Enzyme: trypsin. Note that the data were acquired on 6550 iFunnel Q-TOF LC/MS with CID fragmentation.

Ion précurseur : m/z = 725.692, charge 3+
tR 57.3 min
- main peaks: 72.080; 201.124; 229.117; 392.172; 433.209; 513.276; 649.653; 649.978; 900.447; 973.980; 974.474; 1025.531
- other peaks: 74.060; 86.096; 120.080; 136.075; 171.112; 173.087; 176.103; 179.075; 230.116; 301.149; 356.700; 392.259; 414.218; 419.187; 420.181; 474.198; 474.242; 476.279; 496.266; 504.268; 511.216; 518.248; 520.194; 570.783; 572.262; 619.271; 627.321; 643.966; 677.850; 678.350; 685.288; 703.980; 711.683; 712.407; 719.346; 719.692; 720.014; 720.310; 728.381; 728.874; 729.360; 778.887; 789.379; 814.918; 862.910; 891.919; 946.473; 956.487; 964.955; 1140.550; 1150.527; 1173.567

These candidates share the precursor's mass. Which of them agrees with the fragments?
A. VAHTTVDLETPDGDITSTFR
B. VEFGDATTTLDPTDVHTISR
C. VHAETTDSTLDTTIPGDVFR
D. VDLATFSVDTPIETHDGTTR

Best fit: B
Compare the matched b and y ions: 1 for A, 18 for B, 0 for C and 0 for D.

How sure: 99%
Interpreted peaks: immonium V (72.08), immonium T (74.06), immonium L/I (86.10), immonium F (120.08), a2 (201.12), b2 (229.12), y7^2+ (414.22), b4 (433.21), y4 (476.28), y9-H2O^2+ (504.27), y9^2+ (513.28), y10^2+ (570.78), b6 (619.27), y11^2+ (627.32), y18^3+ (649.65), y12^2+ (677.85), y6 (712.41), parent-H2O^3+ (719.69), parent-NH3^3+ (720.01), b7 (720.31), y13^2+ (728.38), y14^2+ (778.89), y16-H2O^2+ (862.91), b17-H2O^2+ (891.92), y17^2+ (900.45), y18-H2O^2+ (964.96), y18^2+ (973.98), y18^2+ isotope (974.47), y9 (1025.53), y10 (1140.55), b11 (1150.53)